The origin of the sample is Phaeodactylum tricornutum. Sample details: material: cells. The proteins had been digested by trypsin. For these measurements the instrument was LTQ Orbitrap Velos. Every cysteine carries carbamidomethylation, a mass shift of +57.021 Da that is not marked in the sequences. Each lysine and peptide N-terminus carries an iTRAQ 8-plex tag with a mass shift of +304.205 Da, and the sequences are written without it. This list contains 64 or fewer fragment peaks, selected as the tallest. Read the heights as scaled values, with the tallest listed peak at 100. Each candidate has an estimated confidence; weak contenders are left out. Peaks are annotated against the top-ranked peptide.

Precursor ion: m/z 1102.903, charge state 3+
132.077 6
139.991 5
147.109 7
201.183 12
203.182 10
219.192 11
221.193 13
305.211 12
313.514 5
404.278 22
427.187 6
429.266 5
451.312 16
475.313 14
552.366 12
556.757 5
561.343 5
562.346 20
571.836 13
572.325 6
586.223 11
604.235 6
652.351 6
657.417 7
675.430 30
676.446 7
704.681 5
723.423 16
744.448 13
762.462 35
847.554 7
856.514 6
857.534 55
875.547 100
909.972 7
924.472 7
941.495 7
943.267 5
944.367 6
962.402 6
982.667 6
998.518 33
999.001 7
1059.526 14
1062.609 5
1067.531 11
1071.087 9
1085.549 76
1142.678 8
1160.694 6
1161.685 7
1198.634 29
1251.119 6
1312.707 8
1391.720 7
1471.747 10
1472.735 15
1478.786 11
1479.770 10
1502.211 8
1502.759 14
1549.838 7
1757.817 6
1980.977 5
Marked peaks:
875.547 b_6
1085.549 y_7
857.534 b_6-H2O
762.462 b_5
998.518 y_6
675.430 b_4
1198.634 y_8
404.278 b_1
562.346 b_3
723.423 y_4
451.312 y_1
475.313 b_2
744.448 b_5-H2O
305.211 cleaved tag
552.366 y_2
1478.786 b_12
1067.531 y_7-H2O
1471.747 y_10
1142.678 b_9-H2O
924.472 y_5-NH3
1549.838 b_13
941.495 y_5
847.554 a_6
657.417 b_4-H2O
604.235 internal PTSCAS
1160.694 b_9
Sequences that fit: {"VASISLPTSCASAGTQCLISGW[Dioxidation]GNTK": 0.90}
PTMs: dioxidation on W22; Elemental formula: C126[13C]14H232N38[15N]2O47S2; Theoretical neutral mass: 3305.6845 Da; Matched intensity: 66%; Backbone bonds with an ion: 17 of 25; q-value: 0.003; Organism: Bos taurus; Order taken from the database: P7-S9, C10-S12, G14-Q16, C17-L18, G23-N24